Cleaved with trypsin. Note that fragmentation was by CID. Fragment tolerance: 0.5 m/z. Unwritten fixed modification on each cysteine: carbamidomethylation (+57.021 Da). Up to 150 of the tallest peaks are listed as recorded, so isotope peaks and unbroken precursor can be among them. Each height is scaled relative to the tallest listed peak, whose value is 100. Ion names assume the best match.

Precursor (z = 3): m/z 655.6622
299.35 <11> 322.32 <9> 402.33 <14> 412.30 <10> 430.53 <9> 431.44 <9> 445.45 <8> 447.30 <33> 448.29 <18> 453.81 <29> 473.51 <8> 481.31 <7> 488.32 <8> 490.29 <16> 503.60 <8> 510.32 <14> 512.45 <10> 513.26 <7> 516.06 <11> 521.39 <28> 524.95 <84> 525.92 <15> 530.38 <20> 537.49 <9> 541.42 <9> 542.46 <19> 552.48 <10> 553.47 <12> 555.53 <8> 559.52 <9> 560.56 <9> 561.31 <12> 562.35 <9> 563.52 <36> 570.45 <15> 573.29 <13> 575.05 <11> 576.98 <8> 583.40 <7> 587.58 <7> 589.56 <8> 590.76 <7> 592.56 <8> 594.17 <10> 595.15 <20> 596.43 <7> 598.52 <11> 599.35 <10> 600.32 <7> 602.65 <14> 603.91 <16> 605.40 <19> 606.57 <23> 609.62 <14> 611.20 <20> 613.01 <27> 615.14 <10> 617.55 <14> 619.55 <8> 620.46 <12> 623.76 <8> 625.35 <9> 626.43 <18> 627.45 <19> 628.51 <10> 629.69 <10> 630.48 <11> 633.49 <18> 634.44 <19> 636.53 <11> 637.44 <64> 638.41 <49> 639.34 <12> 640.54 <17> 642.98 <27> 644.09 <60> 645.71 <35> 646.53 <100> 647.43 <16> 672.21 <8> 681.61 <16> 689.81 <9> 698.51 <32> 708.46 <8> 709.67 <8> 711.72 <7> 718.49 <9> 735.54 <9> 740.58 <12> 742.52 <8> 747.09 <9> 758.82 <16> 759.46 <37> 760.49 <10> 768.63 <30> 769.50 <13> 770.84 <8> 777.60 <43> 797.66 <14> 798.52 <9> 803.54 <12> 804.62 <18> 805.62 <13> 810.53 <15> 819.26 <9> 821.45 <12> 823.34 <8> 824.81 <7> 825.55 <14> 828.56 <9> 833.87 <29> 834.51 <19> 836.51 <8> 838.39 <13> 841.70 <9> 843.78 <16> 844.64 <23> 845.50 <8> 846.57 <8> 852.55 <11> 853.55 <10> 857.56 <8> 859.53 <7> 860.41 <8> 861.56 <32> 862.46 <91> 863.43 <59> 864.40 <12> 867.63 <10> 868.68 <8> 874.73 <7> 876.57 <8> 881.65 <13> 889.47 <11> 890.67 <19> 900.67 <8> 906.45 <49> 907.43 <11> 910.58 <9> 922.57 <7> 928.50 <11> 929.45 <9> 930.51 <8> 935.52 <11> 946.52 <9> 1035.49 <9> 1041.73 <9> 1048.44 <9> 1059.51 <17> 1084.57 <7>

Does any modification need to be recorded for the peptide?
No modification to report.

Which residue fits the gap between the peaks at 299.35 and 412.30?
With a residue mass of 113.08, leucine or isoleucine (L/I) matches the gap of 112.95.

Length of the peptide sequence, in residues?
Residue count: 18.

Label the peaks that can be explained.
644.09: y(6)
759.46: y(7)
906.45: y(8)
510.32: y(9)²⁺
634.44: y(11)²⁺
777.60: y(14)²⁺
890.67: y(16)²⁺
299.35: b(3)
412.30: b(4)
570.45: b(6)
946.52: b(9)
603.91: b(11)²⁺
718.49: b(13)²⁺
747.09: b(14)²⁺
804.62: b(15)²⁺
861.56: b(16)²⁺
530.38: y(5) or b(10)²⁺
698.51: b(7) or y(12)²⁺
760.49: y(7) M+1
907.43: y(8) M+1

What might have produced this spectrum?
ANLLGTQFTLFDNGDNPK
Reliability: 99%

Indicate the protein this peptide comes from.
Tubby-like protein (A0A8W8JG85), residues 434 to 451 (shared; other genes: 2).

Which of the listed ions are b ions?
b3, b4, b6, b9, b11, b13, b14, b15 and b16.

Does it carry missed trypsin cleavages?
Zero missed sites.

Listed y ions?
y6, y7, y8, y9, y11, y14 and y16.